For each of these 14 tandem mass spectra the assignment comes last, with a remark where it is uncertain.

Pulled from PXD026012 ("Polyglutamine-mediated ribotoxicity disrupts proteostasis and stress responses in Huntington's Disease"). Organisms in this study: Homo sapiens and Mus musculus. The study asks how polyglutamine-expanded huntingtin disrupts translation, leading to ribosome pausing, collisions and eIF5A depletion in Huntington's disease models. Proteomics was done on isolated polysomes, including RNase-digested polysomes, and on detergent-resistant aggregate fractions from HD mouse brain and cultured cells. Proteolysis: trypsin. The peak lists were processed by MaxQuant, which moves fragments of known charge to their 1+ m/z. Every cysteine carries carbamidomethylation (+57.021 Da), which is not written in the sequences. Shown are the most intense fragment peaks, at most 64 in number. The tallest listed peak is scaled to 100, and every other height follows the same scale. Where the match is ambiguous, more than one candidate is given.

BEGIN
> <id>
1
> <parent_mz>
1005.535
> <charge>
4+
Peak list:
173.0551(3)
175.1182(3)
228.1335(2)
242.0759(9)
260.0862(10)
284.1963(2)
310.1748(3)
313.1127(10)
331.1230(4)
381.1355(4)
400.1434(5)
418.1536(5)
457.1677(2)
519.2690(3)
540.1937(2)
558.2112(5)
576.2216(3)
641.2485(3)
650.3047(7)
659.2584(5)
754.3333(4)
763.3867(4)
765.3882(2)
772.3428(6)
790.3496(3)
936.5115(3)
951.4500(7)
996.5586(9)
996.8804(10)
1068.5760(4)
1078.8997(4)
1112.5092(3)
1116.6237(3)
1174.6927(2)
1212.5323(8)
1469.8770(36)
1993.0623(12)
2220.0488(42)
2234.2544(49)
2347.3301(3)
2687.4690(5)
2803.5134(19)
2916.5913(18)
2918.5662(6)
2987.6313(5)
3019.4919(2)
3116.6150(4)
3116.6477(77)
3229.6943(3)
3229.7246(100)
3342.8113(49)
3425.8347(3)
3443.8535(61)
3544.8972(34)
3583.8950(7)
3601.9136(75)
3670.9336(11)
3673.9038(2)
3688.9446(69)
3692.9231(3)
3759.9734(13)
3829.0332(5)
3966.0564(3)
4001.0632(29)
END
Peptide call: not identified
Neutral mass: 4018.111 Da

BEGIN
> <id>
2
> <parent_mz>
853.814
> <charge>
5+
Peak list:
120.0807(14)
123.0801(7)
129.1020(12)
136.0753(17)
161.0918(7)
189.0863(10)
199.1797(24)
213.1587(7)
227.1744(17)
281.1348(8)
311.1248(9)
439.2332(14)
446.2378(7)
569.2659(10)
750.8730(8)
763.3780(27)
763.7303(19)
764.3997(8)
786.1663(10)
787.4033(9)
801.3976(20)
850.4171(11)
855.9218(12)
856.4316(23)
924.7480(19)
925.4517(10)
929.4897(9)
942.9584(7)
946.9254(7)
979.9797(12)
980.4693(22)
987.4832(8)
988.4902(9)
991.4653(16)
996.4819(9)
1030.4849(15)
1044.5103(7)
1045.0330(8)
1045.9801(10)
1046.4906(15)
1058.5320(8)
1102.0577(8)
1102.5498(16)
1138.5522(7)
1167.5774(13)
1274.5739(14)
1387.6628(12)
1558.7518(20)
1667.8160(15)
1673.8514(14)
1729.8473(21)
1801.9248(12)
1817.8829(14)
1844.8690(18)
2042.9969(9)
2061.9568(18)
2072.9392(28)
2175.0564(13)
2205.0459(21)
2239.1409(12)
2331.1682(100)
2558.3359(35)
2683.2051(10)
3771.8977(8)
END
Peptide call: TSLGPNGLDKMM(ox)VDKDGDVTITNDGATILSMMDVDHQIAK at M+2
How sure: toss-up
Also possible: TSLGPNGLDKM(ox)MVDKDGDVTITNDGATILSMMDVDHQIAK at M+2 - toss-up
These differ only in where the modification sits.
From protein: T-complex protein 1 subunit epsilon (Cct5, P80316)
Neutral mass: 4264.034 Da (M+2 peak)
Interpreted peaks (best match):
* 2072.9392 = b20-18
* 856.4316 = y16-18^2
* 1729.8473 = y16
* 801.3976 = y14^2
* 1844.8690 = y17
* 1030.4849 = y19^2
* 1046.4906 = b20^2 isotope
* 1274.5739 = y11
* 129.1020 = y1-18
* 1387.6628 = y12
* 1045.9801 = b20^2
* 189.0863 = b2
* 750.8730 = y13^2
* 161.0918 = a2

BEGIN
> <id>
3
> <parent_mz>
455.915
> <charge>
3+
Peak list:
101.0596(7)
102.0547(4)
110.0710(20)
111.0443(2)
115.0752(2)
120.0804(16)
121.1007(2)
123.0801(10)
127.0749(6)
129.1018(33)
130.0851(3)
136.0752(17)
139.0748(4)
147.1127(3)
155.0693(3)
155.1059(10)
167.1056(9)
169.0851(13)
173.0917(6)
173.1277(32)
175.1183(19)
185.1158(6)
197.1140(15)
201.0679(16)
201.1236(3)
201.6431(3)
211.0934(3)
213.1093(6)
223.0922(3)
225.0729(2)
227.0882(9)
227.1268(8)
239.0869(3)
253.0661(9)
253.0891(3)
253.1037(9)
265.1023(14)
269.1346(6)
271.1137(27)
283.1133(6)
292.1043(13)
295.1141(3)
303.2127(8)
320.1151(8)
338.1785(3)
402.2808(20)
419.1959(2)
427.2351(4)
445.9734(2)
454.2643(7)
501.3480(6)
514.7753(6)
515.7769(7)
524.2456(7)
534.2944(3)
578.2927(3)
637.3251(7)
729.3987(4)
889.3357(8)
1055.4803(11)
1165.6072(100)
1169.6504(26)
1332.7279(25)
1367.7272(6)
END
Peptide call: none found
Neutral mass: 1364.723 Da

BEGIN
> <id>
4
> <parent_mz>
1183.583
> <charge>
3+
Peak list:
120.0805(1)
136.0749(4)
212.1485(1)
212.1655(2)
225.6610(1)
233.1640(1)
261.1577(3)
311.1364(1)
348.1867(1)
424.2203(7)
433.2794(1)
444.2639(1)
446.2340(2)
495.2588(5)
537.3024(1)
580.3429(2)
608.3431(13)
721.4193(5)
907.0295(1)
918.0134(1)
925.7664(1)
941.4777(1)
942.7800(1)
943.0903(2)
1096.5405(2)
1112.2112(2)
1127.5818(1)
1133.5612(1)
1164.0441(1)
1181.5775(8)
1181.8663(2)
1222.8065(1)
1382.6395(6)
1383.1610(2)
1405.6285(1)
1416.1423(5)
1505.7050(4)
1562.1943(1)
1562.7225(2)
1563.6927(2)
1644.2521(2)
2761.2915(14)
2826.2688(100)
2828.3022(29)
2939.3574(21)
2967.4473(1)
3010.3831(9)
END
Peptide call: LFYLALPPTVYEAVTKNIQETCM(ox)SQTGWNR at M+2
How sure: toss-up
Neutral mass: 3547.727 Da (M+2 peak)
Interpreted peaks:
* 2826.2688 = y24
* 2939.3574 = y25
* 608.3431 = b5
* 3010.3831 = y26
* 424.2203 = b3
* 721.4193 = b6
* 1505.7050 = y26^2
* 136.0749 = imm. Y
* 261.1577 = b2
* 580.3429 = a5
* 537.3024 = b4
* 233.1640 = a2
* 311.1364 = int(FY)
* 120.0805 = imm. F
* 348.1867 = int(YLA)

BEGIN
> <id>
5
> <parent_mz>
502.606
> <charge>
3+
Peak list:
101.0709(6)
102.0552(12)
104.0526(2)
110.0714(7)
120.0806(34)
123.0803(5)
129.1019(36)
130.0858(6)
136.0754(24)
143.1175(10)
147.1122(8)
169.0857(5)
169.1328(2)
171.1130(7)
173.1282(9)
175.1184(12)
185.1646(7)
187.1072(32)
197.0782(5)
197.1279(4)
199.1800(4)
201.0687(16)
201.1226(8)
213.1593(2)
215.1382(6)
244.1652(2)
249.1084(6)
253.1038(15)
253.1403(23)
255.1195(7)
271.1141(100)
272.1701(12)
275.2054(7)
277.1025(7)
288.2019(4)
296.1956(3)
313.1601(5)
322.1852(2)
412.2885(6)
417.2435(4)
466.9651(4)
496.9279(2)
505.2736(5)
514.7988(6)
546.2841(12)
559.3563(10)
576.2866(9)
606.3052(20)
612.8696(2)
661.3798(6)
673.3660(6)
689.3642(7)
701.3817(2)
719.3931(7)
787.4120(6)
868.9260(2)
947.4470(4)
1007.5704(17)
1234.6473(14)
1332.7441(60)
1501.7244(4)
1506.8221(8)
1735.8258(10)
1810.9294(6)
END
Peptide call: unknown
Neutral mass: 1504.796 Da

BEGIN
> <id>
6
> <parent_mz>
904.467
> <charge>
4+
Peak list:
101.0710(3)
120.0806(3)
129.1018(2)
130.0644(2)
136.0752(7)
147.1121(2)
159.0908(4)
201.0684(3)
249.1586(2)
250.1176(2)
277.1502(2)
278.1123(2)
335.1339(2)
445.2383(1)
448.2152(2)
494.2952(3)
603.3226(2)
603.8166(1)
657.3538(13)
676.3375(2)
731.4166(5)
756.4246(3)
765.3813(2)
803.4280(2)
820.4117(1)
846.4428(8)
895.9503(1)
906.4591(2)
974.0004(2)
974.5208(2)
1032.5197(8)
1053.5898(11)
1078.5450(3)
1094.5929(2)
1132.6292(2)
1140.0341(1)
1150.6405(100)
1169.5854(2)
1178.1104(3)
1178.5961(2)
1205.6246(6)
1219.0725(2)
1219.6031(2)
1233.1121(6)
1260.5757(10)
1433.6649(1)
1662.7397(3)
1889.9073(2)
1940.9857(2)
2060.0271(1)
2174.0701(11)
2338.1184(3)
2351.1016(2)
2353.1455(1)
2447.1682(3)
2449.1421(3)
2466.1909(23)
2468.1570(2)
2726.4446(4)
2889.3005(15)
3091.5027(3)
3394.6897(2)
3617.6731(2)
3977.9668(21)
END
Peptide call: no confident match
Neutral mass: 3613.839 Da

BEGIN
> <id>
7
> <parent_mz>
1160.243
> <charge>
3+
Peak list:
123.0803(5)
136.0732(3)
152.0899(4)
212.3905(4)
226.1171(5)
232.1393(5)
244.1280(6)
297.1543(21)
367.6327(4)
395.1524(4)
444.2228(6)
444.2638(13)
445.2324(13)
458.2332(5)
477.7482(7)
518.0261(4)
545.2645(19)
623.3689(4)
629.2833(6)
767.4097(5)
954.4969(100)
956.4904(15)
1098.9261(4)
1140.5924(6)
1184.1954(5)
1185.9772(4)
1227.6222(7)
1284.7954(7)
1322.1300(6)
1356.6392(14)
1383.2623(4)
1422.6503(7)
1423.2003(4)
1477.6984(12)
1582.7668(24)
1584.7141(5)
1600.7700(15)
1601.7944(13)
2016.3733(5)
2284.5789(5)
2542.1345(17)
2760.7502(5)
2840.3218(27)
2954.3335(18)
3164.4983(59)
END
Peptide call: AATAPLLEAVDNLSAFASNPEFSSVPAQISPEGR with a sodium ion in place of a proton (+21.982 Da); the site is not settled
How sure: toss-up
Neutral mass: 3477.707 Da
Interpreted peaks:
* 954.4969 = y9
* 3164.4983 = y30
* 1582.7668 = y30^2
* 297.1543 = b4-18
* 545.2645 = y5
* 2542.1345 = y24
* 1600.7700 = y15
* 1356.6392 = y26^2
* 1477.6984 = y28^2
* 477.7482 = y9^2
* 1227.6222 = y12
* 244.1280 = b3
* 1140.5924 = y11
* 458.2332 = y4
* 226.1171 = b3-18
* 232.1393 = y2
* 623.3689 = int(PLLEAV)

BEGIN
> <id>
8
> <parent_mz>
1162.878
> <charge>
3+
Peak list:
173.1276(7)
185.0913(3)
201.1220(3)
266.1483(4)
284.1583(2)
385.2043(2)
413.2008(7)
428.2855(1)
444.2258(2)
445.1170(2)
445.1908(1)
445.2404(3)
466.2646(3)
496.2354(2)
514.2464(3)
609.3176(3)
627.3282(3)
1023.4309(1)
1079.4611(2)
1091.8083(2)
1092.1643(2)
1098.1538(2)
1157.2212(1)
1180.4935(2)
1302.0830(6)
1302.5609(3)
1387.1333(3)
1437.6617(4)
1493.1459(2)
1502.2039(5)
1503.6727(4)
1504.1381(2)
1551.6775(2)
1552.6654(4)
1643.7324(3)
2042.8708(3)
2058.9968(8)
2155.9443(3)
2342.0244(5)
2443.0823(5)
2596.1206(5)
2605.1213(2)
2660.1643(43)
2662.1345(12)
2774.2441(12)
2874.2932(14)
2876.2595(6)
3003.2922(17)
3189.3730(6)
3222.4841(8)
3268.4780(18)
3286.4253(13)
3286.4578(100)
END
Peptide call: no peptide assigned
Neutral mass: 3485.612 Da

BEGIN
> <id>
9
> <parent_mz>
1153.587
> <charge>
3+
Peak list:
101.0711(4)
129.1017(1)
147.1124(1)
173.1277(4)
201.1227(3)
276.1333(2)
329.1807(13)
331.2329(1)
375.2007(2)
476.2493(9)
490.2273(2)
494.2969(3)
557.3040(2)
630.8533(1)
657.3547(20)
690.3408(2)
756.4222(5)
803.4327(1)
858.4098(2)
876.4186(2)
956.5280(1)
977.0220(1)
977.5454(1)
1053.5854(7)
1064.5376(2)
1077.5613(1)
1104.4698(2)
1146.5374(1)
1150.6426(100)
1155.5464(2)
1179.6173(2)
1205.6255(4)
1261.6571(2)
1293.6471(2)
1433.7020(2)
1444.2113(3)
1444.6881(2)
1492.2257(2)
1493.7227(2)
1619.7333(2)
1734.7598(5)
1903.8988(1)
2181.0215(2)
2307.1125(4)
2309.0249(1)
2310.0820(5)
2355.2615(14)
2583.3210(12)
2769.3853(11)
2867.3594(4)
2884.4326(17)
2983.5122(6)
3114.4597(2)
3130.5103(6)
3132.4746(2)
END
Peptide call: no confident match
Neutral mass: 3457.739 Da

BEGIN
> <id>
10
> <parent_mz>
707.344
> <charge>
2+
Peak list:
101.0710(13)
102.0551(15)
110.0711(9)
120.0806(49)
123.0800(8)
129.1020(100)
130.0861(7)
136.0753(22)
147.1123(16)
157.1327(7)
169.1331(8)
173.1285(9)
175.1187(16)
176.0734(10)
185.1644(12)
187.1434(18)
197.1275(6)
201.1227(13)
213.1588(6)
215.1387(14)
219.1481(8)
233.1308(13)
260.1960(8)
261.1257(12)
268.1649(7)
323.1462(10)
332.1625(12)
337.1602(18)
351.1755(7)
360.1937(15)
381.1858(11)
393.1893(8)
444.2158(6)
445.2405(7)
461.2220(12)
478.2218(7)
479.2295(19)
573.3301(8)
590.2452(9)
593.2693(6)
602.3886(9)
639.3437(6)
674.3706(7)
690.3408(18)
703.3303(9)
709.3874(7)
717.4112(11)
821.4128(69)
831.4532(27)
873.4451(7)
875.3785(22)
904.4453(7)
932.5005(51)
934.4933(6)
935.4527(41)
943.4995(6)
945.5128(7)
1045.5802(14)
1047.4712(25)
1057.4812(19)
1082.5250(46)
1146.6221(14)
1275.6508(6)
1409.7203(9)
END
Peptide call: MK(lac)FNPFVTSDR
How sure: likely
Neutral mass: 1412.673 Da
Interpreted peaks:
* 821.4128 = y7
* 120.0806 = imm. F
* 1082.5250 = y9
* 935.4527 = y8
* 479.2295 = b3
* 175.1187 = y1
* 461.2220 = b3-18
* 332.1625 = b2
* 445.2405 = int(PFVT)
* 478.2218 = y4
* 593.2693 = b4

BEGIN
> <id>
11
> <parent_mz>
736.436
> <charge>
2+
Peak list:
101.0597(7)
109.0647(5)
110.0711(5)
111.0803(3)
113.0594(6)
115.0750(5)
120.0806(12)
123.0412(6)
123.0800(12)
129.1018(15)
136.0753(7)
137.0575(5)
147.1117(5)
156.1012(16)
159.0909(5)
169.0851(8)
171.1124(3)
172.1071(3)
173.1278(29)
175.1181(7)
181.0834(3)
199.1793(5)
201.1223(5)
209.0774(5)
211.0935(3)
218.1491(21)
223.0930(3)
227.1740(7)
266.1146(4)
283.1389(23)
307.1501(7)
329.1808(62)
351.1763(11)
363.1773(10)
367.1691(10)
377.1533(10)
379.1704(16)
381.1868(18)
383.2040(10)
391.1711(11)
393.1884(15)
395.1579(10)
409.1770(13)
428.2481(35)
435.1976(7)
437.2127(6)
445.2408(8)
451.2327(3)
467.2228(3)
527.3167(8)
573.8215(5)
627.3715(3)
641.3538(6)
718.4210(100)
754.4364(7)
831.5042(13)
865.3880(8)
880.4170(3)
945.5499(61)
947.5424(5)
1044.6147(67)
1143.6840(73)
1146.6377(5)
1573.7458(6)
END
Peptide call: K(lac)QVVNIPSFIVR
How sure: likely
Neutral mass: 1470.857 Da
Interpreted peaks:
* 718.4210 = y6
* 1143.6840 = y10
* 1044.6147 = y9
* 329.1808 = b2
* 945.5499 = y8
* 428.2481 = b3
* 173.1278 = a1
* 831.5042 = y7
* 120.0806 = imm. F
* 445.2408 = int(IPSF)
* 527.3167 = b4
* 175.1181 = y1
* 754.4364 = b6
* 641.3538 = b5
* 627.3715 = y11-18^2

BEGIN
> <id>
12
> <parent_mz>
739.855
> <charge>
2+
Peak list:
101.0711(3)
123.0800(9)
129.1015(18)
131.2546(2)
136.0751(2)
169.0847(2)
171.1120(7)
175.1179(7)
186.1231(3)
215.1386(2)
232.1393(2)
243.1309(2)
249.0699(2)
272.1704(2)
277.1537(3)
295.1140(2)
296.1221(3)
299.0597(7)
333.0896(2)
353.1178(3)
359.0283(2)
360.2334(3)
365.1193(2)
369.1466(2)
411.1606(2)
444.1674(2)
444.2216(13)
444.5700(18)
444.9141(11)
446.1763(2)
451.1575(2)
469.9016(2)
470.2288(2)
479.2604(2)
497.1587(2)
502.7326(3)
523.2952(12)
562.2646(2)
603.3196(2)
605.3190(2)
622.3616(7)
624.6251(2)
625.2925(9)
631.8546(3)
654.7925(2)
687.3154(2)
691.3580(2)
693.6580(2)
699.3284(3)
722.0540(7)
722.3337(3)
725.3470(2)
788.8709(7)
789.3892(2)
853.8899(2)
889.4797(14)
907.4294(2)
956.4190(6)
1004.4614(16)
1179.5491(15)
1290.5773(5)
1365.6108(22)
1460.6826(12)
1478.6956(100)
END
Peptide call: IGEGTY(ph)GVVYKGR
How sure: near certain
Modified residues: phosphorylation on Y6
Backbone bonds with an ion: 8 of 12
Neutral mass: 1477.695 Da
Interpreted peaks:
* 1478.6956 = precursor
* 1365.6108 = y12
* 1004.4614 = y8-17
* 1179.5491 = y10
* 523.2952 = y4
* 171.1120 = b2
* 175.1179 = y1
* 622.3616 = y5
* 1290.5773 = y11-18
* 502.7326 = y8-17^2
* 360.2334 = y3
* 232.1393 = y2
* 136.0751 = imm. Y
* 654.7925 = y11^2

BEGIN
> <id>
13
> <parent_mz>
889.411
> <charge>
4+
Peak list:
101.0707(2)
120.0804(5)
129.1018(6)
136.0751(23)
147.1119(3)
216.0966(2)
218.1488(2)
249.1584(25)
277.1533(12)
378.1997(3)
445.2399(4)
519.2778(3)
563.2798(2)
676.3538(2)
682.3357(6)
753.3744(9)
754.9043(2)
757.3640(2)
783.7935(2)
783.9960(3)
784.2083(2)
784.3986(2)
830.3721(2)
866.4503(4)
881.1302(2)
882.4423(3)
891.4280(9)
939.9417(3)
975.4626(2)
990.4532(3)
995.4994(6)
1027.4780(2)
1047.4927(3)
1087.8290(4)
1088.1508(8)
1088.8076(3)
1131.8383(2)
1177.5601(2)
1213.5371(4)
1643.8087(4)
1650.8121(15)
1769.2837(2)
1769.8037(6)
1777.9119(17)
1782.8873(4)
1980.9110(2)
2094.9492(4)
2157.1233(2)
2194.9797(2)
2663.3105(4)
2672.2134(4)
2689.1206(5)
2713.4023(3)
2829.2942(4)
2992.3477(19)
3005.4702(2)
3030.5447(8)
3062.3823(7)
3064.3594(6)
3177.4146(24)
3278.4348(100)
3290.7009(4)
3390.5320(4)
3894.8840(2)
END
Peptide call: no reliable match
Neutral mass: 3553.615 Da

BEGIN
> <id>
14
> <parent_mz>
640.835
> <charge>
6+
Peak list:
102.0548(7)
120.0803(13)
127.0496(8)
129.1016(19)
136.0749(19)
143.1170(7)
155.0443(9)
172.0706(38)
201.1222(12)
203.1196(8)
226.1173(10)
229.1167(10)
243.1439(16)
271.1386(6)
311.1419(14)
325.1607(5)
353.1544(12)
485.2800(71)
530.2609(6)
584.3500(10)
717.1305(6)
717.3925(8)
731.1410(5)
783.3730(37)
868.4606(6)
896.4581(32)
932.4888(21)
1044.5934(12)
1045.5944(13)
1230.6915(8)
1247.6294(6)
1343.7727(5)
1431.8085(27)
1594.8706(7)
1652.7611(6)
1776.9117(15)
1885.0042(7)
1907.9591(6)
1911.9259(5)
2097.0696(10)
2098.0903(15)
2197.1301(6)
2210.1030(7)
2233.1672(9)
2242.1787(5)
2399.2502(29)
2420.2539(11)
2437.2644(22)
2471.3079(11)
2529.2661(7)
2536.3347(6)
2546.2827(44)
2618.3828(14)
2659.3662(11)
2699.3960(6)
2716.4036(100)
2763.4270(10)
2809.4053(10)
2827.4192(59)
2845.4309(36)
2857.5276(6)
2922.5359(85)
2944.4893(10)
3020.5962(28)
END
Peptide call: VIHDNFGIVEGLM(ox)TTVHAITATQKTVDGPSGKLW(diox)R
How sure: long shot
Neutral mass: 3838.966 Da
Interpreted peaks:
* 2716.4036 = y25
* 2827.4192 = y26-18
* 2546.2827 = y23
* 783.3730 = b7
* 2845.4309 = y26
* 896.4581 = b8
* 2399.2502 = y22
* 932.4888 = y8
* 1776.9117 = y16
* 2098.0903 = y19
* 120.0803 = imm. F
* 201.1222 = int(TV)
* 2659.3662 = y24
* 229.1167 = int(VE)
* 2944.4893 = y27
* 2529.2661 = y23-17
* 102.0548 = imm. E
* 1247.6294 = y11
* 868.4606 = a8